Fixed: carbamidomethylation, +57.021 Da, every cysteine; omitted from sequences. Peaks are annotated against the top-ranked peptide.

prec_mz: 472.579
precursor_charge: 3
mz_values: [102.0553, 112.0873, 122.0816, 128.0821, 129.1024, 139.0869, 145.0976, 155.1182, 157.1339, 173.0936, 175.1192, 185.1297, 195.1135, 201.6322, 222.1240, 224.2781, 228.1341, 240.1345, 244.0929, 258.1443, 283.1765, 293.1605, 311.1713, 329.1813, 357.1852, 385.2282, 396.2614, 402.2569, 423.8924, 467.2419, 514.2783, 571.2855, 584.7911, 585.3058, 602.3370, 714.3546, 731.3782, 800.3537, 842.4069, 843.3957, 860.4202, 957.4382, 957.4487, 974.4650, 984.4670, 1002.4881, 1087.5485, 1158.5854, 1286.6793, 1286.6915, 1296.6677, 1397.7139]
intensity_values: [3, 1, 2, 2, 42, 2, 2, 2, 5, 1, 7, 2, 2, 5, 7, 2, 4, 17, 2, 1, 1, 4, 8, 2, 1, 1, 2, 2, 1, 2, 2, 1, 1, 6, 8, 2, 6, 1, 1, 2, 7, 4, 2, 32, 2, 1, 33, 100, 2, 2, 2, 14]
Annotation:
175.1192: y_1 +R
402.2569: y_3 +AR
201.6322: y_3(2+)
602.3370: y_5 +AE
731.3782: y_6 +E
860.4202: y_7 +E
974.4650: y_8 +N
1087.5485: y_9 +L
1158.5854: y_10 +A
1286.6793: y_11 +K
258.1443: b_2 +EK
329.1813: b_3 +A
385.2282: y_3-NH3
514.2783: y_4-NH3
585.3058: y_5-NH3
293.1605: y_5-NH3(2+)
714.3546: y_6-NH3
357.1852: y_6-H2O(2+)
842.4069: y_7-H2O
843.3957: y_7-NH3
957.4382: y_8-NH3
571.2855: y_10-NH3(2+)
240.1345: b_2-H2O
311.1713: b_3-H2O
102.0553: a_1
157.1339: int AL-CO
185.1297: int AL
228.1341: int LN
244.0929: int NE
112.0873: imm. R-NH3
First choice: EKALNEEAEARR (firm)
PTMs: none
Formula: C57H98N20O22
Calculated mass: 1414.7165 Da
Share of listed intensity explained: 74%
Source protein: Large ribosomal subunit protein eL19A (RPL19A, P0CX82)
Taxon: Saccharomyces cerevisiae
Precursor neutral mass: 1414.715 Da

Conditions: Organisms in this study: Chlamydomonas reinhardtii and Saccharomyces cerevisiae. Conditions of this sample: material: cell lysate; medium: full medium with 2% glucose; extract: GFP-Trap co-immunoprecipitation, on-bead tryptic digest. Proteolysis was carried out with trypsin. MS/MS acquired on Q Exactive HF. Multiply charged fragments may be listed at their singly charged m/z, since the data were charge-deconvoluted.